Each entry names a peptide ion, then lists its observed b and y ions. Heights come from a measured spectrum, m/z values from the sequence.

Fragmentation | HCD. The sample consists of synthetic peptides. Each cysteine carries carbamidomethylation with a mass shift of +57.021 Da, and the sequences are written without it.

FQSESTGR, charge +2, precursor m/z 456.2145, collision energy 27
175.119 4 <y1>
232.140 2 <y2>
276.134 26 <b2>
333.188 1 <y3>
382.680 4 <y7(2+)>
420.220 9 <y4>
549.263 10 <y5>
636.295 100 <y6>
764.353 6 <y7>

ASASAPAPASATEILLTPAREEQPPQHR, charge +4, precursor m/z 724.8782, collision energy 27
159.076 9 <b2>
175.119 3 <y1>
230.114 6 <b3>
317.146 9 <b4>
317.675 4 <y5(2+)>
388.183 22 <b5>
448.897 1 <y11(3+)>
556.273 4 <b7>
634.342 5 <y5>
672.842 33 <y11(2+)>
723.366 41 <y12(2+)>
724.362 14 <b9>
725.050 4 <y19(3+)>
762.401 1 <y6>
779.908 51 <y13(2+)>
781.080 100 <y21(3+)>
804.759 10 <y22(3+)>
836.450 35 <y14(2+)>
837.110 78 <y23(3+)>
860.789 10 <y24(3+)>
892.992 14 <y15(2+)>
957.513 8 <y16(2+)>
1008.037 10 <y17(2+)>
1043.556 5 <y18(2+)>
1087.072 9 <y19(2+)>
1112.522 5 <b13>
1122.590 5 <y20(2+)>
1171.117 26 <y21(2+)>
1206.635 4 <y22(2+)>
1225.606 3 <b14>
1255.161 1 <y23(2+)>

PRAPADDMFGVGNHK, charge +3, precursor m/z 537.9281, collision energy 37
147.113 11 <y1>
247.148 2 <b5(2+)>
254.161 7 <b2>
277.656 1 <y5(2+)>
284.172 11 <y2>
304.661 7 <b6(2+)>
306.167 2 <y6(2+)>
325.198 4 <b3>
362.175 19 <b7(2+)>
379.701 2 <y7(2+)>
398.215 4 <y3>
455.236 18 <y4>
493.288 6 <b5>
554.305 8 <y5>
608.315 20 <b6>
611.326 37 <y6>
723.342 100 <b7>
758.394 18 <y7>
854.383 24 <b8>
1058.472 2 <b10>

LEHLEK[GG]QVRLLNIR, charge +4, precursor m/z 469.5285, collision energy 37
175.119 62 <y1>
243.134 14 <b2>
247.142 1 <b4(2+)>
288.203 14 <y2>
311.663 1 <b5(2+)>
380.193 82 <b3>
392.761 28 <y6(2+)>
402.246 32 <y3>
442.295 76 <y7(2+)>
493.277 13 <b4>
506.325 97 <y8(2+)>
515.330 20 <y4>
544.993 39 <y12(3+)>
588.008 5 <y13(3+)>
622.320 13 <b5>
624.346 5 <b9(2+)>
627.394 42 <y9(2+)>
628.414 32 <y5>
680.888 2 <b10(2+)>
691.915 92 <y10(2+)>
737.430 2 <b11(2+)>
748.457 100 <y11(2+)>
816.986 2 <y12(2+)>

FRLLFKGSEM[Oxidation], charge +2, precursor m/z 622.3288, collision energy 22
166.053 100 <y1>
295.096 14 <y2>
304.177 23 <b2>
382.128 9 <y3>
439.149 36 <y4>
530.345 18 <b4>
539.806 95 <b9(2+)>
567.244 18 <y5>
677.413 23 <b5>
714.313 18 <y6>
805.508 41 <b6>
827.397 9 <y7>
862.530 5 <b7>
940.481 23 <y8>
949.562 9 <b8>
1078.604 23 <b9>

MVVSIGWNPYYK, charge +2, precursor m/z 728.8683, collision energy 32
147.113 22 <y1>
231.116 100 <b2>
310.176 21 <y2>
330.185 15 <b3>
417.217 11 <b4>
473.239 4 <y3>
570.292 83 <y4>
684.335 20 <y5>
870.414 13 <y6>
927.436 66 <y7>
1040.520 19 <y8>
1127.552 39 <y9>
1226.620 24 <y10>

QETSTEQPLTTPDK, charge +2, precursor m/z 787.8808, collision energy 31
147.113 8 <y1>
258.108 28 <b2>
262.140 7 <y2>
359.156 8 <b3>
359.193 63 <y3>
446.188 4 <b4>
460.240 33 <y4>
547.236 4 <b5>
561.288 19 <y5>
674.372 4 <y6>
676.278 3 <b6>
771.425 100 <y7>
804.337 3 <b7>
899.483 14 <y8>
1028.526 24 <y9>
1129.573 21 <y10>
1216.606 22 <y11>
1317.653 31 <y12>
1428.649 1 <b13>
1446.696 2 <y13>

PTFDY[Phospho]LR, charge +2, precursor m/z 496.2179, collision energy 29
175.119 8 <y1>
199.108 21 <b2>
288.203 2 <y2>
397.168 2 <y5(2+)>
447.691 1 <y6(2+)>
461.203 4 <b4>
531.233 15 <y3>
646.260 29 <y4>
793.328 100 <y5>
894.376 87 <y6>